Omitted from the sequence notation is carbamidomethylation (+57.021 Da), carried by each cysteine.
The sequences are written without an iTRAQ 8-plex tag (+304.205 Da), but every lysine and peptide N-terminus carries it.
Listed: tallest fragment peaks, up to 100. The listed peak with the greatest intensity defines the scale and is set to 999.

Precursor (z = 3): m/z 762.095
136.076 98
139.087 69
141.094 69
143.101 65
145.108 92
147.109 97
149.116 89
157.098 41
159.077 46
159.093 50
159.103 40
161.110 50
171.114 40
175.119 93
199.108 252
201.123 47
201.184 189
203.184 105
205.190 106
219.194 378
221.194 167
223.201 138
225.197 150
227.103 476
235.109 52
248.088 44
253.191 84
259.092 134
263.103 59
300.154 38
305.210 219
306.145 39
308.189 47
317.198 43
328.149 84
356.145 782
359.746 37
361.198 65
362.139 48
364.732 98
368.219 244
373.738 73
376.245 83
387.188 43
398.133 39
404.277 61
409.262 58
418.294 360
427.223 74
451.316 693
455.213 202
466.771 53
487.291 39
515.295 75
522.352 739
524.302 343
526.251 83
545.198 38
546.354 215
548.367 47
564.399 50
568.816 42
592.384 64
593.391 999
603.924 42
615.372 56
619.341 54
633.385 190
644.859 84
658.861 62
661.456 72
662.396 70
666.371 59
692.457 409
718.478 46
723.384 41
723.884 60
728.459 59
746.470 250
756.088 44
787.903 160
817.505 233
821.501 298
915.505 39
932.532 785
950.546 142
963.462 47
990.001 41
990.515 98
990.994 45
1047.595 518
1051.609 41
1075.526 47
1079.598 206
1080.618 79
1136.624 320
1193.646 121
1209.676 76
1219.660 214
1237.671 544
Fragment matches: 451.32 is y1 +K, 522.35 is y2 +A, 593.39 is y3 +A, 692.46 is y4 +V, 821.50 is y5 +E, 950.55 is y6 +E, 1047.60 is y7 +P, 524.30 is y7^2+, 418.29 is b1 +I, 546.35 is b2 +Q, 633.39 is b3 +S, 746.47 is b4 +L, 817.51 is b5 +A, 932.53 is b6 +D, 1079.60 is b7 +F, 1136.62 is b8 +G, 1237.67 is b9 +T, 466.77 is y6-18^2+, 515.30 is y7-18^2+, 615.37 is b3-18, 728.46 is b4-18, 915.51 is b6-17, 1219.66 is b9-18, 718.48 is a4, 1051.61 is a7, 1209.68 is a9, 756.09 is p-18^3+, 159.08 is int GT, 171.11 is int VA, 199.11 is int TP, 201.12 is int SL, 227.10 is int PE, 235.11 is int DF-28, 259.09 is int EE, 263.10 is int DF, 300.15 is int LAD, 306.15 is int FGT, 328.15 is int TPE, 356.15 is int PEE, 387.19 is int SLAD, 455.21 is int PEEV, 526.25 is int PEEVA, 305.21 is whole tag
Candidate sequences:
1. IQSLADFGTPEEVAAK (99%)
Molecular formula: C88[13C]14H166N24[15N]2O32; Theoretical neutral mass: 2283.2572 Da; Intensity explained: 69%; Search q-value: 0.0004; Species: Phaeodactylum tricornutum; Precursor neutral mass: 2283.263 Da; Residues whose order the peaks leave open: none

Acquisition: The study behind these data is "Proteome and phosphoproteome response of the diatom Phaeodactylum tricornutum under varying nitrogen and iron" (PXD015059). Source organism: Phaeodactylum tricornutum. Sample conditions: material: cells. Proteolysis: trypsin. Instrument = LTQ Orbitrap Velos.